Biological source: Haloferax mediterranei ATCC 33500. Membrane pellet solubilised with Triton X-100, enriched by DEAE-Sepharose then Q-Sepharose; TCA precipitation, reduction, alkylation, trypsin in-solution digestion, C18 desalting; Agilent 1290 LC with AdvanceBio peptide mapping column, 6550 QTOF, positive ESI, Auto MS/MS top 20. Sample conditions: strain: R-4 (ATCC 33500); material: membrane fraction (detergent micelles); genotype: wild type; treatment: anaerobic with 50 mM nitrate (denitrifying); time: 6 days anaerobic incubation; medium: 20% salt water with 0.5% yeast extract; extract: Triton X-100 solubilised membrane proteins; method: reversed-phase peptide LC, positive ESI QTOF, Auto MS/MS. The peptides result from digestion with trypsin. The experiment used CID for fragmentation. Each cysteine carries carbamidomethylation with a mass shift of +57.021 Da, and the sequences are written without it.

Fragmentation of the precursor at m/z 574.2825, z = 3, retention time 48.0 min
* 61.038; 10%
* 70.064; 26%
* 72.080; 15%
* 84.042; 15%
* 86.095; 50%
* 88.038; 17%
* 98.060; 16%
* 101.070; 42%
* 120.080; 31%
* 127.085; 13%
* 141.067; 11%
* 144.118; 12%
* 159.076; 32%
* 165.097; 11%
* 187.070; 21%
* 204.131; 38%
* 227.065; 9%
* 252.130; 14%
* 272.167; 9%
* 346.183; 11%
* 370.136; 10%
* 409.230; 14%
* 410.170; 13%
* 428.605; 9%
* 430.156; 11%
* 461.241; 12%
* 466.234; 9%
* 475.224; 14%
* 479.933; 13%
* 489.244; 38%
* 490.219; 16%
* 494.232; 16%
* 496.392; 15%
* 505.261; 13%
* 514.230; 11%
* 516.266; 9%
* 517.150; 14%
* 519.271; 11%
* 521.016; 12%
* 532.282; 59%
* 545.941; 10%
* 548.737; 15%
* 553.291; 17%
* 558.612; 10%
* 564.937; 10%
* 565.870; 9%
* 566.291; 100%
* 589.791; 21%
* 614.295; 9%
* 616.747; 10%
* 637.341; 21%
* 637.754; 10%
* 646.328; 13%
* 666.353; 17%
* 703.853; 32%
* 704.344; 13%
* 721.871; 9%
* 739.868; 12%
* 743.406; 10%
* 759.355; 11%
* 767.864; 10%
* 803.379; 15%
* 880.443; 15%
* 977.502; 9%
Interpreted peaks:
mz,ion
70.064,imm P
72.080,imm V
86.095,imm L/I
88.038,imm D
98.060,y1-18
101.070,imm Q
159.076,a2
187.070,b2
272.167,y2
409.230,y3
430.156,b4
532.282,y9^2
589.791,y10^2
637.341,y5
646.328,y11^2
703.853,y12^2
759.355,y13-17^2
767.864,y13^2
803.379,b14^2
Candidates, best first:
1. ADQDIDPETVDLHRP [0.90]
Modifications: none
Molecular formula: C72H113N21O28
Error: +11.2 ppm
Share of listed intensity explained: 38%
Protein match: Isoleucine--tRNA ligase (ileS, M0J5W5)
Residues: 520-534
Observed mass: 1719.826 Da